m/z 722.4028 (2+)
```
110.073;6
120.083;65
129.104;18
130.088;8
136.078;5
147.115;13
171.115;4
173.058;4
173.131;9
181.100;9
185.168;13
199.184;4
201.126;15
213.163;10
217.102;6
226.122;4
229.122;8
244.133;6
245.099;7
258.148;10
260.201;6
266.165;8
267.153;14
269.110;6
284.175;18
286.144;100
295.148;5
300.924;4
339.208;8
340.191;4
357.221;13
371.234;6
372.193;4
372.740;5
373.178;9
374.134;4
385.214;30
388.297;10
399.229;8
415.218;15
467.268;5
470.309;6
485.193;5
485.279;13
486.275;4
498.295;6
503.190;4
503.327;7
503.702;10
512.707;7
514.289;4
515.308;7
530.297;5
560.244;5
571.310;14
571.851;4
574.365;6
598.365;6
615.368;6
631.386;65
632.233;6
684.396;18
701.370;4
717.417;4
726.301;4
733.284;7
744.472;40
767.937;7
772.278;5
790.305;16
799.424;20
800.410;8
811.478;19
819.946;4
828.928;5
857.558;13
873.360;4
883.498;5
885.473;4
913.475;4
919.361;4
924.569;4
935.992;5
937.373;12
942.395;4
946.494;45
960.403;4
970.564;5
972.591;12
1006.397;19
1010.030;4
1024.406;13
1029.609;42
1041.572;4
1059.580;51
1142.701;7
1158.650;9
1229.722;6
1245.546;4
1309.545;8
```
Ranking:
#1 GDLVLFDLGVMHK, 90%
Theoretical neutral mass: 1442.7592 Da
Intensity explained: 42%
Bonds covered: 11 of 12
From protein: Aminopeptidase P family protein (ykvY, A0A1D2LE84)
Order not shown by the fragments: G1-D2
Identified fragments: imm. H 110.073, imm. F 120.083, y1-H2O 129.104, y1-NH3 130.088, y1 147.115, b2 173.058, a3 258.148, y2-H2O 266.165, y2 284.175, b3 286.144, a4 357.221, b4 385.214, y3 415.218, b5 498.295, y4 514.289, y9 2+ 530.297, y5 571.310, y6 684.396, y7 799.424, y8 946.494, y9-H2O 1041.572, y9 1059.580, y10 1158.650
Another precursor seems to contribute: M(ox)PEEETGFSLGDLLGADKLK, 3+, precursor 722.71. Ions: b2 245.099, y2 260.201, y3 388.297, b4 503.190, y4 503.327, y5 574.365, y6 631.386, b5 632.233, b6 733.284, y7 744.472, b7 790.305, y8 857.558, b8 937.373, y9 972.591, b9 1024.406, y10 1029.609, y11 1142.701, y12 1229.722, b12 1309.545

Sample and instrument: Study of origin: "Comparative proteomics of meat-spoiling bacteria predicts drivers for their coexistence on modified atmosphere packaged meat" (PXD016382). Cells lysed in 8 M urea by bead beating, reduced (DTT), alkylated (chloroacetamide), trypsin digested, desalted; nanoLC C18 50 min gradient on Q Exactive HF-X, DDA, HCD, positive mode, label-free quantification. The protease used was trypsin. Fragmentation: HCD; instrument: Q Exactive HF-X.